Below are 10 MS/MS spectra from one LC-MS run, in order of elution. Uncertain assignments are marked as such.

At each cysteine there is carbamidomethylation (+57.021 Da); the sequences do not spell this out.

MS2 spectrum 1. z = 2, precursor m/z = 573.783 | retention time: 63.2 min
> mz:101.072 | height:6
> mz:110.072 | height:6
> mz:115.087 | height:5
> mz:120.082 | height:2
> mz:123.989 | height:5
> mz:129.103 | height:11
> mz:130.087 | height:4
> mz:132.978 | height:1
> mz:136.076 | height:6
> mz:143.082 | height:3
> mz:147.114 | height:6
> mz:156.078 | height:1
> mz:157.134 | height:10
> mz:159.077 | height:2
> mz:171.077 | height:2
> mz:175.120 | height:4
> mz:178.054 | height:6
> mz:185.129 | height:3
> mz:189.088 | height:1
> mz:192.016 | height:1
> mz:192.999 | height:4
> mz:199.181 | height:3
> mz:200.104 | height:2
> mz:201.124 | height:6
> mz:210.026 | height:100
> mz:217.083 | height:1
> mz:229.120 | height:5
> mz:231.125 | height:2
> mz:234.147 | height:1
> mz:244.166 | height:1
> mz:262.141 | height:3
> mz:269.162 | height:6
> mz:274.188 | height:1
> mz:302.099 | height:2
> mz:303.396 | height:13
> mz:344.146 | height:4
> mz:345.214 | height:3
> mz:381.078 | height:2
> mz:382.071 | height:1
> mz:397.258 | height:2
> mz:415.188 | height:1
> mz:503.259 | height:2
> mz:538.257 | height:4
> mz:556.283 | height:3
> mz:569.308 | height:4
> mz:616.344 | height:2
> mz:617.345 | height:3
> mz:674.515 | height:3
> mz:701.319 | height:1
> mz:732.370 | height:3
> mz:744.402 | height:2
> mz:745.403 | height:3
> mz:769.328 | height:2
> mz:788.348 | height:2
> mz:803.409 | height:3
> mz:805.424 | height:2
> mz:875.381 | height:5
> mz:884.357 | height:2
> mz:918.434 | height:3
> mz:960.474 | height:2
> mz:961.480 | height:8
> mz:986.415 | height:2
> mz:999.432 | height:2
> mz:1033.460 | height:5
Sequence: IDDAYGDKHL
Est. probability: 0.90
Share of listed intensity explained: 17%
Observed mass: 1145.551 Da
Specificity: one end was not made by the enzyme
Labelled peaks: y2 (269.162); y3 (397.258); y5 (569.308); y6 (732.370); y7 (803.409); y8 (918.434); y9 (1033.460); b2 (229.120); b3 (344.146); b4 (415.188); a2 (201.124); Imm-H (110.072); Imm-Y (136.076)

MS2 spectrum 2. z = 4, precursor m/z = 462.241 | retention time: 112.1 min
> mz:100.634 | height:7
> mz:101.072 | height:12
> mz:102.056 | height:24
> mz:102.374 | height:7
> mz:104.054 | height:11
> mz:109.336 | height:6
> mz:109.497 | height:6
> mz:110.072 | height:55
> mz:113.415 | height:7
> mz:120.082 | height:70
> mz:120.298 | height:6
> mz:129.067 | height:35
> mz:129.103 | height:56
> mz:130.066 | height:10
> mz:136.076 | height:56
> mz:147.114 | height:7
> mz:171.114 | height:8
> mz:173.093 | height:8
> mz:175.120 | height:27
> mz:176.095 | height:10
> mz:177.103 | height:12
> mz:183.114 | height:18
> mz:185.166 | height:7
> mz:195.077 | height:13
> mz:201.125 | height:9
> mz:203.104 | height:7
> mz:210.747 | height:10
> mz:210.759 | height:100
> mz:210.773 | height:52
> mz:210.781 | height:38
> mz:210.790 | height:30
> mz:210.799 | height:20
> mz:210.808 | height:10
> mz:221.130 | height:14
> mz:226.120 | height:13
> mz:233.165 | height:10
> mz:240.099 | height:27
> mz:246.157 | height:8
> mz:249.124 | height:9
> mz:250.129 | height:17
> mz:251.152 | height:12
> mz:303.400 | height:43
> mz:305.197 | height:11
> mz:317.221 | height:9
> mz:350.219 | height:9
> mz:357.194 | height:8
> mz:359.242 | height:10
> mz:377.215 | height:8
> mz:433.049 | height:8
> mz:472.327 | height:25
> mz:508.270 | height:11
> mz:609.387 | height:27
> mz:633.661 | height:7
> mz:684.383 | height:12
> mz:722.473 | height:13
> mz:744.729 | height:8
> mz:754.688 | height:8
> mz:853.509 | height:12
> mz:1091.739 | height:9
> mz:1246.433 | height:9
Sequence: EQYDKAEQMLHLALR isolated at M+1
Est. probability: 0.90
Share of listed intensity explained: 28%
Observed mass: 1844.935 Da (M+1 peak)
Labelled peaks: y1 (175.120); y3 (359.242); y4 (472.327); y5 (609.387); y5^2+ (305.197); y6 (722.473); y7 (853.509); b2-H2O (240.099); a1 (102.056); Imm-Q (101.072); Imm-M (104.054); Imm-H (110.072); Imm-Y (136.076)

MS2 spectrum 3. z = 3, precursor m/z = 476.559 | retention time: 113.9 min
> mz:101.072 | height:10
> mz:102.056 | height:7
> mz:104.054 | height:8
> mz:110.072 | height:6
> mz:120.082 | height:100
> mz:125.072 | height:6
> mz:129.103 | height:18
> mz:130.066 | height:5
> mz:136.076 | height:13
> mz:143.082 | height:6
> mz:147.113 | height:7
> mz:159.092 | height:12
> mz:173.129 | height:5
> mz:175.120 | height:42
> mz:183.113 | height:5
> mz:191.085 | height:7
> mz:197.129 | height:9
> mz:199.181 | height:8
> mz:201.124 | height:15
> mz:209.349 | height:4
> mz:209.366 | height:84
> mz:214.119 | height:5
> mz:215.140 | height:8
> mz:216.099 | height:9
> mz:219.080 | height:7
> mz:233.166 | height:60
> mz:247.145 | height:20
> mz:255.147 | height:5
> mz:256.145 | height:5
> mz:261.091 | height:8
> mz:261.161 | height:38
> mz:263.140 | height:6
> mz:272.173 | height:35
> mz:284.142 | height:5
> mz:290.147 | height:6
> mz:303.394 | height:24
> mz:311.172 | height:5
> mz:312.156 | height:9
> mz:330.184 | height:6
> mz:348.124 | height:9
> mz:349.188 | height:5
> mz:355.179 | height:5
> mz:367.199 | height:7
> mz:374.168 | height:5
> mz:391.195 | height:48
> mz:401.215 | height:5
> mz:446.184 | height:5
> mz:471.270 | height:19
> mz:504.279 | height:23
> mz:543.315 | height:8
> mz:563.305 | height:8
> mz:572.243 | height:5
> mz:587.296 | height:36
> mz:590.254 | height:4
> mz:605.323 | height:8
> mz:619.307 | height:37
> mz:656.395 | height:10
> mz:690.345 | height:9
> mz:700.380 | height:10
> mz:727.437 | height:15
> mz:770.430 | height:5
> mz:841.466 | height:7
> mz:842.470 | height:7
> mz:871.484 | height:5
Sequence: ELSMEFADITDR isolated at M+1
Est. probability: 0.99
Share of listed intensity explained: 34%
Observed mass: 1426.655 Da (M+1 peak)
Labelled peaks: y1 (175.120); y2 (290.147); y3 (391.195); y4 (504.279); y5 (619.307); y6 (690.345); b5 (590.254); y3-NH3 (374.168); b3-H2O (312.156); b5-H2O (572.243); a1 (102.056); a2 (215.140); internal-SME (348.124); Imm-M (104.054); Imm-F (120.082)

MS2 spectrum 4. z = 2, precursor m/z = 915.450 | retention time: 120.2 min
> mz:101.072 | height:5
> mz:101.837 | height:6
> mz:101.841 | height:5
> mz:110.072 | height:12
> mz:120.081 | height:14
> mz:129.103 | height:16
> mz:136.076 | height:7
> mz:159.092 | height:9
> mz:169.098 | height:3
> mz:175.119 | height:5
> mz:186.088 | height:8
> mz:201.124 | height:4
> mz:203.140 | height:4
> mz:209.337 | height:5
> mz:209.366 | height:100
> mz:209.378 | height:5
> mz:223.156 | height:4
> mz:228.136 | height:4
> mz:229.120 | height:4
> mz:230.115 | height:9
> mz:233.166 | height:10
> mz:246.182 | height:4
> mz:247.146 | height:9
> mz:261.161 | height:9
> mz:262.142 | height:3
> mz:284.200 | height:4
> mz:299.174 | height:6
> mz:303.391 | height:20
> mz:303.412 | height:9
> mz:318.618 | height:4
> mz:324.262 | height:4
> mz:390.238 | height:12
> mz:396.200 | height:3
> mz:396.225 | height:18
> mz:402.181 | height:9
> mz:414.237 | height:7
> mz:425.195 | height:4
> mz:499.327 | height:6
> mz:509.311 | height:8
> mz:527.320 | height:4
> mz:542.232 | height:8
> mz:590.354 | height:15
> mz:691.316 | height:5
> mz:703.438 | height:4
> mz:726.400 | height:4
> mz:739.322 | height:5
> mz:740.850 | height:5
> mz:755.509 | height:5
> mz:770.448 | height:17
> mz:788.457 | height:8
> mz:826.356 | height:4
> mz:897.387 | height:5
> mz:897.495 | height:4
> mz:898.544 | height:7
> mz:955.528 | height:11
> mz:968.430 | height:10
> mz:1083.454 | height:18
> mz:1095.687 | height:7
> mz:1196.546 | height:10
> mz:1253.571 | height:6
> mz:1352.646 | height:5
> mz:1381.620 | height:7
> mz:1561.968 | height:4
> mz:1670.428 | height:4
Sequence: WTHAGADSAADLGQVFIA
Est. probability: 0.99
Share of listed intensity explained: 26%
Observed mass: 1828.885 Da
Specificity: one end was not made by the enzyme
Labelled peaks: y2 (203.140); b3 (425.195); b7 (739.322); b8 (826.356); b9 (897.387); b10 (968.430); b11 (1083.454); b11^2+ (542.232); b12 (1196.546); b13 (1253.571); b14 (1381.620); b14^2+ (691.316); b15^2+ (740.850); internal-SAA (230.115); internal-LGQ (299.174); Imm-Q (101.072); Imm-H (110.072); Imm-F (120.081); Imm-W (159.092)

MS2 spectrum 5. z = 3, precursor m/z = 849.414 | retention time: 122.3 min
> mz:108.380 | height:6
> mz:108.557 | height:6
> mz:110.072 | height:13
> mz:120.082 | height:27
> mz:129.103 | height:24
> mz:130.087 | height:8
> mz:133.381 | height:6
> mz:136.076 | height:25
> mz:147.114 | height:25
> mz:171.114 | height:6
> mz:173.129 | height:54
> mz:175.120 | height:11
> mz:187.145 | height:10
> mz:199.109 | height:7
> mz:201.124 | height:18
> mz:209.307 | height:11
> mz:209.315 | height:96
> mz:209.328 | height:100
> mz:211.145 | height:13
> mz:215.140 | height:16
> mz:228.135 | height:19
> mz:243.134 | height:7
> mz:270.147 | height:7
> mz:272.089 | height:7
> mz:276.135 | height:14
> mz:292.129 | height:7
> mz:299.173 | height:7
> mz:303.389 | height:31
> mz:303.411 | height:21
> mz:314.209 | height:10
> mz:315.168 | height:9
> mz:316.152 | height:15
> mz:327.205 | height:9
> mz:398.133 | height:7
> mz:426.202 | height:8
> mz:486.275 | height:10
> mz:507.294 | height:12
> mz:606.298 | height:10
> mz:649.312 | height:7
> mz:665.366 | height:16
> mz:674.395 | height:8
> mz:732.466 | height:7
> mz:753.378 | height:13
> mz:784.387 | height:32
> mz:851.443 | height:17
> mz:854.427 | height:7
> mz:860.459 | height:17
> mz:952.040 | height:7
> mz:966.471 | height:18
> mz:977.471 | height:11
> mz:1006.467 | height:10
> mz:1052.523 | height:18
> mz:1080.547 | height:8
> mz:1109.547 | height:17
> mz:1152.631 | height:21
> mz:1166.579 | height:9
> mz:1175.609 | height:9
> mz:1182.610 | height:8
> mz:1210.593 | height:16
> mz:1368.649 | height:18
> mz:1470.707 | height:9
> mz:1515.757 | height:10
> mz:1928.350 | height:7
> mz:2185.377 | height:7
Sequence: YQSNLEELPPYTGPTTFICGTR isolated at M+2
Est. probability: 0.90
Share of listed intensity explained: 20%
Observed mass: 2545.220 Da (M+2 peak)
Labelled peaks: y1 (175.120); y6 (753.378); y7 (854.427); y9 (1052.523); y10 (1109.547); y11 (1210.593); y13 (1470.707); y14^2+ (784.387); b2 (292.129); b5 (606.298); b8 (977.471); Imm-F (120.082); Imm-Y (136.076)

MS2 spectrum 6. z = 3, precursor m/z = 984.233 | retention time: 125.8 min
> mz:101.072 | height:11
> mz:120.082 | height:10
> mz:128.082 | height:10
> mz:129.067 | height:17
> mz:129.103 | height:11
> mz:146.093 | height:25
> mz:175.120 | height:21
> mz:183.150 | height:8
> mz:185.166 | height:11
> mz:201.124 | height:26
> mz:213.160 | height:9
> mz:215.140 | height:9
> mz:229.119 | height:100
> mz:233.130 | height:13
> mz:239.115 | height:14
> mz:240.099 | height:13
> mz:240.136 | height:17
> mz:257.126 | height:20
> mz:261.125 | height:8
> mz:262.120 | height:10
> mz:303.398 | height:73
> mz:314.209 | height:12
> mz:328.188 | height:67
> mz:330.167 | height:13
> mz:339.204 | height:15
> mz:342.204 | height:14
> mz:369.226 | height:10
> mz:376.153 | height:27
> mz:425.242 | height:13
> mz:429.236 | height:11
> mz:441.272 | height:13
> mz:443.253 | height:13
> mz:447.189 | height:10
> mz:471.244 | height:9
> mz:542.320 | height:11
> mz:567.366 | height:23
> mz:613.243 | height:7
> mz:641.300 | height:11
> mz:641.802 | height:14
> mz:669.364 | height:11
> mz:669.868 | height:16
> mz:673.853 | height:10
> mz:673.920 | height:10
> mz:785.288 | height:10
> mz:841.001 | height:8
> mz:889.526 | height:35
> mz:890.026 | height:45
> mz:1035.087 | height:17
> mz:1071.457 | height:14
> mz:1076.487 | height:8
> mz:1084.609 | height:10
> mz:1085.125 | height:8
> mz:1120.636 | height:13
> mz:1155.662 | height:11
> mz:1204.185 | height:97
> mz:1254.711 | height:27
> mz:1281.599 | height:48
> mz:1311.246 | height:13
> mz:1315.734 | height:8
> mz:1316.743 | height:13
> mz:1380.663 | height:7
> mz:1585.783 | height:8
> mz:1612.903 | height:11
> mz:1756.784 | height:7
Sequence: VEVITPAAVYQPPPPRPIIEVDVVPPR isolated at M+2
Est. probability: 0.90
Share of listed intensity explained: 54%
Observed mass: 2949.677 Da (M+2 peak)
Labelled peaks: y1 (175.120); y3 (369.226); y5 (567.366); y15^2+ (841.001); y16^2+ (889.526); y18^2+ (1035.087); y21^2+ (1155.662); y22^2+ (1204.185); y23^2+ (1254.711); y24^2+ (1311.246); b2 (229.119); b3 (328.188); b4 (441.272); b5 (542.320); b20^2+ (1084.609); a2 (201.124); internal-VI-CO (185.166); internal-VI (213.160); internal-IT (215.140); internal-PAA (240.136); internal-VIT (314.209); internal-PAAV (339.204); internal-EVI (342.204); internal-EVIT (443.253); Imm-Q (101.072); y16^2+ isotope (890.026)

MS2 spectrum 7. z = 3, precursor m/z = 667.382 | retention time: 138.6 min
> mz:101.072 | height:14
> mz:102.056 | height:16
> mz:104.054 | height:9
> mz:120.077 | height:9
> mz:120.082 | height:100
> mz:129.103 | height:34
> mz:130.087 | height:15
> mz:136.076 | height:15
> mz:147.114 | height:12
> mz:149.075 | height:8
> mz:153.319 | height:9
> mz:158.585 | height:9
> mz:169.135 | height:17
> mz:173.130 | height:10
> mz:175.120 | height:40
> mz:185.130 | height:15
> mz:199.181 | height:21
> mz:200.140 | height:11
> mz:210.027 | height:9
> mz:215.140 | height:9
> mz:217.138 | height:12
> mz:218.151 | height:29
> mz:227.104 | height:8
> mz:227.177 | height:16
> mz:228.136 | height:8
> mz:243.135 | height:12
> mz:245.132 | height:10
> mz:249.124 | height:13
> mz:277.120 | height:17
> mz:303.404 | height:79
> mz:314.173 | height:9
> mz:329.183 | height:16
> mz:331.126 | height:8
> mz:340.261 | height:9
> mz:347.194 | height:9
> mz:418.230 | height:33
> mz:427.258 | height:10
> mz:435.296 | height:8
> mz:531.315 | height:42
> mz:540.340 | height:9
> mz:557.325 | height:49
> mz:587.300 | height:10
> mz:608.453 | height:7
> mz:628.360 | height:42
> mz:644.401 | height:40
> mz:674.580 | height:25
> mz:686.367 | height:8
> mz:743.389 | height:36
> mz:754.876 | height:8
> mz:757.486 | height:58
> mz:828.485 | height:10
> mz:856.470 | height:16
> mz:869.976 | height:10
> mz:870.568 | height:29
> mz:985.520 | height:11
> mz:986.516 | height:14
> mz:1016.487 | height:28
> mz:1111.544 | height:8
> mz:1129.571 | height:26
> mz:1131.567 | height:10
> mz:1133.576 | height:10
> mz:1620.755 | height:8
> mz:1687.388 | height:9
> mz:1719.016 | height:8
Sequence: AKNCLVQSDLILLLAEAK isolated at M+1
Est. probability: 0.99
Share of listed intensity explained: 38%
Observed mass: 1999.124 Da (M+1 peak)
Labelled peaks: y1 (147.114); y2 (218.151); y3 (347.194); y4 (418.230); y5 (531.315); y6 (644.401); y7 (757.486); y8 (870.568); b2 (200.140); b5 (587.300); b6 (686.367); b9 (1016.487); b10 (1129.571); y1-H2O (129.103); y1-NH3 (130.087); y3-H2O (329.183); internal-LAE (314.173); internal-QSD (331.126); internal-LIL (340.261); internal-LLAE (427.258); Imm-Q (101.072); Imm-E (102.056)

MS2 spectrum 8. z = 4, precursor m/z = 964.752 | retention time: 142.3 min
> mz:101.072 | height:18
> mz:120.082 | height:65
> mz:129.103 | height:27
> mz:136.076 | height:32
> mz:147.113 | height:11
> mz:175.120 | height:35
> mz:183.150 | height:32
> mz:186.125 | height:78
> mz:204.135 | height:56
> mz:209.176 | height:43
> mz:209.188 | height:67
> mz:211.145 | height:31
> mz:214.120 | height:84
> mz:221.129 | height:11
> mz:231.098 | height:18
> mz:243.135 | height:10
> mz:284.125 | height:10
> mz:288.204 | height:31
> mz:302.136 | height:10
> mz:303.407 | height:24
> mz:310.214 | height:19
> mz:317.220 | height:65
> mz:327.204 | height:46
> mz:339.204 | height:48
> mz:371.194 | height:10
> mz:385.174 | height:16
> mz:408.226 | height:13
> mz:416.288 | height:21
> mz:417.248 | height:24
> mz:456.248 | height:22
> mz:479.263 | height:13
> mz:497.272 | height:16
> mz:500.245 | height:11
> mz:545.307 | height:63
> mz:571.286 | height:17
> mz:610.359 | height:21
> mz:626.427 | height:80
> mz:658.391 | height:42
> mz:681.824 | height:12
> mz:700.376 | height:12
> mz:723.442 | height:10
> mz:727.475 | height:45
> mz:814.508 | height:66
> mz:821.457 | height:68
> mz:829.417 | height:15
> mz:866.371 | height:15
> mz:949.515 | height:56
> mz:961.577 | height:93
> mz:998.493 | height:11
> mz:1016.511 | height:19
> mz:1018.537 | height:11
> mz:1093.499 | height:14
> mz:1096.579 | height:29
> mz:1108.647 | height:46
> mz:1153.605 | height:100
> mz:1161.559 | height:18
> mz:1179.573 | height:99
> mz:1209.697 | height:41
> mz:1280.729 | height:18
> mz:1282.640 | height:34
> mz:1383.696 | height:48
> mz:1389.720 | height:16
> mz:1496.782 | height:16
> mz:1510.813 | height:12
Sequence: KPLAEENFSYPIQSAIIASNGQLTEGFQYIQELR isolated at M+1
Est. probability: 0.75
Alternative assignments: KPLAEENFSYPIQSAIIASN(deam)GQLTEGFQYIQELR 0.10
A deamidated peptide is hard to tell from a heavier isotope of the unmodified one.
Observed mass: 3854.979 Da (M+1 peak)
Labelled peaks (top candidate): y1 (175.120); y2 (288.204); y3 (417.248); y4 (545.307); y5 (658.391); y6 (821.457); y7 (949.515); y8 (1096.579); y9 (1153.605); y10 (1282.640); y11 (1383.696); y12 (1496.782); b9 (1016.511); b10 (1179.573); b12 (1389.720); b9-H2O (998.493); b9-NH3^2+ (500.245); b10-H2O (1161.559); b15-H2O^2+ (829.417); internal-PIQ (339.204); internal-IQE (371.194); internal-PIQSA (497.272); internal-PIQSAI (610.359); Imm-Q (101.072); Imm-F (120.082); Imm-Y (136.076)

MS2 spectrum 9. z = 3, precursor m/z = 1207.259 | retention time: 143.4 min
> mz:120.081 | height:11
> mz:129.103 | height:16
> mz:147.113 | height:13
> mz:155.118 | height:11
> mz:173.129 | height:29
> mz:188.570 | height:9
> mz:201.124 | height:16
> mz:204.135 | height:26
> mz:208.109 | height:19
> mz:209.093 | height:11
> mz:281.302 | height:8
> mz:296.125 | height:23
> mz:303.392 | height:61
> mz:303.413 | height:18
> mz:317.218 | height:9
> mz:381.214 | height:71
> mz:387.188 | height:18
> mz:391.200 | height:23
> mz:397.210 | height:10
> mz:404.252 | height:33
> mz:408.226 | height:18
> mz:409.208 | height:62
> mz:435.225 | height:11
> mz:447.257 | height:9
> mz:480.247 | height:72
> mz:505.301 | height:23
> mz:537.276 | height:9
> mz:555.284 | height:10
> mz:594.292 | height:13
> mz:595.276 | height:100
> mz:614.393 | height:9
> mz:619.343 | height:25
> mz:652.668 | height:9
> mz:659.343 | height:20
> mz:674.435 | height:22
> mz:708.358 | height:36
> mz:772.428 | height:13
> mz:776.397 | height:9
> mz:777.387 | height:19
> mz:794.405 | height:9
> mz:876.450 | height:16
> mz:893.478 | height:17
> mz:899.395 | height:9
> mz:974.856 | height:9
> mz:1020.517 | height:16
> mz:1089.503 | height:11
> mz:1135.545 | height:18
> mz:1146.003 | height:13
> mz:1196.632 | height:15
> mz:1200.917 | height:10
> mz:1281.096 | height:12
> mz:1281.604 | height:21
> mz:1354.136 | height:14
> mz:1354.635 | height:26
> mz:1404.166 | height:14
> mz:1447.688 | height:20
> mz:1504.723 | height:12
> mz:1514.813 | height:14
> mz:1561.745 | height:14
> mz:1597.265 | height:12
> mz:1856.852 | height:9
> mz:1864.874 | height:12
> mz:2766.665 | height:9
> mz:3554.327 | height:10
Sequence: QPSLADLSVFGVLSSMEGCQ(deam)TFKDCLQNTSIGK isolated at M+1
Est. probability: 0.55
Alternative assignments: QPSLADLSVFGVLSSMEGCQTFKDCLQNTSIGK isolated at M+2 0.35
A deamidated peptide is hard to tell from a heavier isotope of the unmodified one.
Observed mass: 3618.755 Da (M+1 peak)
Labelled peaks (top candidate): y1 (147.113); y2 (204.135); y3 (317.218); y4 (404.252); y5 (505.301); y6 (619.343); y9 (1020.517); y10 (1135.545); y23^2+ (1281.096); y24^2+ (1354.635); y25^2+ (1404.166); y26^2+ (1447.688); y28^2+ (1561.745); y29^2+ (1597.265); y1-H2O (129.103); b2-H2O (208.109); b2-NH3 (209.093); b3-NH3 (296.125); b4-H2O (408.226); b4-NH3 (409.208); b5-NH3 (480.247); b6-H2O (594.292); b6-NH3 (595.276); b7-NH3 (708.358); b8-H2O (794.405); b9-H2O (893.478); b12-H2O (1196.632); precursor-H2O^3+ (1200.917); internal-SL-CO (173.129); internal-SL (201.124); internal-SLAD (387.188); internal-FKD (391.200); Imm-F (120.081); y23^2+ isotope (1281.604)

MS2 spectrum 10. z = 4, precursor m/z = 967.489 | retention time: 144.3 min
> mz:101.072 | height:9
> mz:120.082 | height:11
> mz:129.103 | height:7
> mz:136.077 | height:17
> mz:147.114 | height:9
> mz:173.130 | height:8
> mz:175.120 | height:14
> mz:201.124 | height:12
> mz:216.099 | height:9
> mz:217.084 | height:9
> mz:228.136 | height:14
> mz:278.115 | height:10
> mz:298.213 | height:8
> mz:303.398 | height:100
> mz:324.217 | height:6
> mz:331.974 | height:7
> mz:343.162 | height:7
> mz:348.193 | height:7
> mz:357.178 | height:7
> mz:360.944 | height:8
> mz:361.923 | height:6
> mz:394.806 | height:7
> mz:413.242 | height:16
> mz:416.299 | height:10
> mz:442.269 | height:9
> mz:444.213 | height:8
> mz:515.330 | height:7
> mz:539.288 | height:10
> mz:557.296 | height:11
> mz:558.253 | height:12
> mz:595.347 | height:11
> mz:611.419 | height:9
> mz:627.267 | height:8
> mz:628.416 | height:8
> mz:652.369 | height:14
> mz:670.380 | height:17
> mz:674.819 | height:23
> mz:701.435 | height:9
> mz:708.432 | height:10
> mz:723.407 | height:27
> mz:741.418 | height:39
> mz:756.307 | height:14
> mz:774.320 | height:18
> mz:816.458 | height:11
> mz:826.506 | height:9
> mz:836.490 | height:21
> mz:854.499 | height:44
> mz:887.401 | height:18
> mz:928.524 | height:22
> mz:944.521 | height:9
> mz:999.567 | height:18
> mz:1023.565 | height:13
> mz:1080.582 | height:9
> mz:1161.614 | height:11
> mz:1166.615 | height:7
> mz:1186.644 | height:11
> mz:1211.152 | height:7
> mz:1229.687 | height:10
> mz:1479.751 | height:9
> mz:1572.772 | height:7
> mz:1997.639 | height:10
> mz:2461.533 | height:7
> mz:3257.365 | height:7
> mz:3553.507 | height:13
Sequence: TDGEEELITNLNDVYNLGTFAQIQELQDLGDKLR isolated at M+2
Est. probability: 0.70
Alternative assignments: TDGEEELITN(deam)LNDVYNLGTFAQIQELQDLGDKLR isolated at M+1 0.10; TDGEEELITNLN(deam)DVYNLGTFAQIQELQDLGDKLR isolated at M+1 0.05
A deamidated peptide is hard to tell from a heavier isotope of the unmodified one.
Observed mass: 3865.927 Da (M+2 peak)
Labelled peaks (top candidate): y1 (175.120); y3 (416.299); y6 (701.435); y7 (816.458); y8 (944.521); y10 (1186.644); y20^2+ (1161.614); y21^2+ (1211.152); b2 (217.084); b7 (774.320); b8 (887.401); b7-H2O (756.307); Imm-Q (101.072); Imm-F (120.082); Imm-Y (136.077)

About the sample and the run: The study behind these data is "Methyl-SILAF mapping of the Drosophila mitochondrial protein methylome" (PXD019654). The sample was obtained from Drosophila melanogaster. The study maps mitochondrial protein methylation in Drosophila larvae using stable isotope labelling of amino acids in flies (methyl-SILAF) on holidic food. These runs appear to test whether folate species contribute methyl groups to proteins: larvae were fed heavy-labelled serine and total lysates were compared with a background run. Larvae grown on holidic food with light or isotope-labelled serine; total larval proteins reduced, alkylated, trypsin-digested, desalted on C18; LC-MS/MS on Q Exactive HF. The proteins were cleaved with trypsin. Fragmentation method: HCD.